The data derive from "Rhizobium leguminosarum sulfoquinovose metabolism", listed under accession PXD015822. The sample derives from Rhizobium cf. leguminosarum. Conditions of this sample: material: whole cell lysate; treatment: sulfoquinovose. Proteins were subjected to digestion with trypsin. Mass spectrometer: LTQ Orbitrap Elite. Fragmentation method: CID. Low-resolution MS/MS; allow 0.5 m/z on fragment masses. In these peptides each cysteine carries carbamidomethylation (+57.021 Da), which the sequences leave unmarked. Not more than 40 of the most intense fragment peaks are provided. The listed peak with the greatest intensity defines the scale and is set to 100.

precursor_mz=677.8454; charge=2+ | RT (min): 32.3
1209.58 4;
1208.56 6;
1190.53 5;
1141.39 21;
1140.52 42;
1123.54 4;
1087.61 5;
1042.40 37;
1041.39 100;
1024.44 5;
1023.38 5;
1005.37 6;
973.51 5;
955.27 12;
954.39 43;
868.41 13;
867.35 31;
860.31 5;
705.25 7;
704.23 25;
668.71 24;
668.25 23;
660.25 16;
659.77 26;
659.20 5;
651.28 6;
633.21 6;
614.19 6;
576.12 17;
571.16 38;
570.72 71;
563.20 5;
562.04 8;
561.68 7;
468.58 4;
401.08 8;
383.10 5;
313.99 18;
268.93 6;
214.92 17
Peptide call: TLVSSYQNDTVK, probability 99%
Mass error: -1.0 ppm | Share of listed intensity explained: 77% | Backbone bonds with an ion: 7 of 11 | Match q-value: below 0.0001 | Observed mass: 1353.676 Da | Residues whose order the peaks leave open: T1-L2, N8-V11
Peak labels:
576.12 y5
704.23 y6
867.35 y7
954.39 y8
1041.39 y9
1140.52 y10
570.72 y10^2
214.92 b2
313.99 b3
401.08 b4
651.28 b6
1208.56 b11
468.58 y8-H2O^2
1023.38 y9-H2O
1123.54 y10-NH3
561.68 y10-H2O^2
383.10 b4-H2O
633.21 b6-H2O
1190.53 b11-H2O
668.71 parent-H2O^2
705.25 y6 isotope
868.41 y7 isotope
955.27 y8 isotope
1042.40 y9 isotope
1141.39 y10 isotope
1209.58 b11 isotope